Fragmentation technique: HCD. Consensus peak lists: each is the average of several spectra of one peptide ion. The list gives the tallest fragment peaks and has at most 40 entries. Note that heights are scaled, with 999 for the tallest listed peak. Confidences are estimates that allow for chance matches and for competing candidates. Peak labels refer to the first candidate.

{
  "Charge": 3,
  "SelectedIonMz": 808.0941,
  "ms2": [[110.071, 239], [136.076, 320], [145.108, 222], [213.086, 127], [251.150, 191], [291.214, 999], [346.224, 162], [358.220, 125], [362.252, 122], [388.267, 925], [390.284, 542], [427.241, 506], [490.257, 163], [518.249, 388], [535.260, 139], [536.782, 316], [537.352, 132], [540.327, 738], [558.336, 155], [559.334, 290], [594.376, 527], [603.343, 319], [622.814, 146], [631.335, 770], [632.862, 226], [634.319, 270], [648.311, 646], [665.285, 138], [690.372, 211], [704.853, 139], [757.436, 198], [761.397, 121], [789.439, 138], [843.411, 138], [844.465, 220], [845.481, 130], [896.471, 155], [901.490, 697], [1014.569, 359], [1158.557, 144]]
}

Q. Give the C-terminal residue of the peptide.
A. Residue: lysine (K).

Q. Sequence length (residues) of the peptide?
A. Residues: 19.

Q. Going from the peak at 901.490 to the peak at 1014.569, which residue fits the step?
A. A residue mass of 113.084, that of leucine or isoleucine (L/I), matches the observed gap of 113.079.

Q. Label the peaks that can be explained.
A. 291.214 y1, 390.284 y2, 537.352 y3, 594.376 y4, 757.436 y5, 844.465 y6, 901.490 y7, 1014.569 y8, 632.862 y10(2+), 896.471 y15(2+), 358.220 b2, 518.249 b3, 631.335 b4, 843.411 b6, 1158.557 b9, 648.311 b10(2+), 704.853 b11(2+), 761.397 b12(2+), 490.257 a3, 603.343 a4, 213.086 int. PD, 251.150 int. LH, 665.285 int. PDDSLH, 110.071 immonium H, 136.076 immonium Y, 145.108 whole tag, 845.481 y6 13C

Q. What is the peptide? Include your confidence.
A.
- [iTRAQ4plex]-VNC[Carbamidomethyl]IPDDSLHLLGSYGFVK[iTRAQ4plex] (confident)

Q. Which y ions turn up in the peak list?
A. y1, y2, y3, y4, y5, y6, y7, y8, y10 and y15.

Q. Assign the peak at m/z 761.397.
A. m/z 761.397 is labelled b12(2+), which refers to the first 12 residues (VNCIPDDSLHLL), charge 2+.

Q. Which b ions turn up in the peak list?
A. b2, b3, b4, b6, b9, b10, b11 and b12.